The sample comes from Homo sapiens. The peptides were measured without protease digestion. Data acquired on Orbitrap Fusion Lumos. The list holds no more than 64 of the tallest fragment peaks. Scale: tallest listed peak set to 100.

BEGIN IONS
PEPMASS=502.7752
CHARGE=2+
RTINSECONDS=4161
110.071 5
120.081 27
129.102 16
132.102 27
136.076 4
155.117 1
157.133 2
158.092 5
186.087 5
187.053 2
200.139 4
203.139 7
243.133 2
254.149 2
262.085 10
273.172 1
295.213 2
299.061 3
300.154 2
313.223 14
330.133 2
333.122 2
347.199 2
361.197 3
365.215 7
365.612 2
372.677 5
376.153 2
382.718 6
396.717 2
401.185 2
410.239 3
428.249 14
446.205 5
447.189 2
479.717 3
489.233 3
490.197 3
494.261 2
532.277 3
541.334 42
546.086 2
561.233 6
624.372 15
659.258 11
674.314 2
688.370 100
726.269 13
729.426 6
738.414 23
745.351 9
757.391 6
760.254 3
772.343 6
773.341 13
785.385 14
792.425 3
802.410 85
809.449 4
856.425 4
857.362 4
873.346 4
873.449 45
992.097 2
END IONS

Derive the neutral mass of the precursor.
Subtract 1.00728 from the m/z and multiply the result by 2: 1003.536 Da.

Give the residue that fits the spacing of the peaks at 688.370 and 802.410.
Observed difference: 114.040. Matching residue: asparagine (N). Residue mass: 114.043.

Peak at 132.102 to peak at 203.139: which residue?
With a residue mass of 71.037, alanine (A) matches the gap of 71.037.

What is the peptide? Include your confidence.
- KAIDLM(+15.99)NAL (0.99)

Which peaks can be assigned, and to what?
132.102: y1
158.092: int NA-CO
186.087: int NA
200.139: b2
203.139: y2
262.085: int M(+15.99)N
295.213: b3-H2O
300.154: y3-NH3
313.223: b3
333.122: int M(+15.99)NA
376.153: int DLM(+15.99)
410.239: b4-H2O
428.249: b4
446.205: y4-H2O
447.189: y4-NH3
489.233: int IDLM(+15.99)
490.197: int DLM(+15.99)N
494.261: precursor-NH3++
541.334: b5
624.372: b6-CH4SO
674.314: y6-H2O
688.370: b6
738.414: b7-CH4SO
785.385: b7-NH3
802.410: b7
809.449: b8-CH4SO
856.425: b8-NH3
873.449: b8

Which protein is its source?
Spermatid perinuclear RNA-binding protein (STRBP, Q96SI9), residues 384 to 392.